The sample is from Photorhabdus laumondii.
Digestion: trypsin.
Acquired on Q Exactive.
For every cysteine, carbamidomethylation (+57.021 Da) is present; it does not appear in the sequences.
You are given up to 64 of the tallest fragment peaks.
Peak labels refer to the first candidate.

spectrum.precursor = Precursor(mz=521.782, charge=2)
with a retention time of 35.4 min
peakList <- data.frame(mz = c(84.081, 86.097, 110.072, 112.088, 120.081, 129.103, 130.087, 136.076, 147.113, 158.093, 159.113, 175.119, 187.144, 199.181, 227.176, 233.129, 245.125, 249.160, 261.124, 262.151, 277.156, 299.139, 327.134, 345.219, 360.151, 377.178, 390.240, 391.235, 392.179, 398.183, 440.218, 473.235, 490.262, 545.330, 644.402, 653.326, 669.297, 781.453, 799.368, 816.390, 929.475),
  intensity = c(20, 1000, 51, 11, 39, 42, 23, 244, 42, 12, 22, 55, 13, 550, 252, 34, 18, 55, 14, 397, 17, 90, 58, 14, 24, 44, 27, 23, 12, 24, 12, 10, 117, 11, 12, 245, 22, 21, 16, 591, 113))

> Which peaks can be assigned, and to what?
| m/z | ion |
|---|---|
| 86.097 | immonium L/I |
| 112.088 | immonium R-NH3 |
| 136.076 | immonium Y |
| 158.093 | y1-NH3 |
| 175.119 | y1 |
| 199.181 | a2 |
| 227.176 | b2 |
| 245.125 | y2-NH3 |
| 249.160 | int LY-CO |
| 262.151 | y2 |
| 277.156 | int LY |
| 299.139 | int YY-CO |
| 327.134 | int YY |
| 360.151 | y3-NH3 |
| 377.178 | y3 |
| 390.240 | b3 |
| 392.179 | int YID |
| 440.218 | int LYY |
| 473.235 | y4-NH3 |
| 490.262 | y4 |
| 653.326 | y5 |
| 799.368 | y6-NH3 |
| 816.390 | y6 |
| 929.475 | y7 |

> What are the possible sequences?
ILYYIDSR - 0.99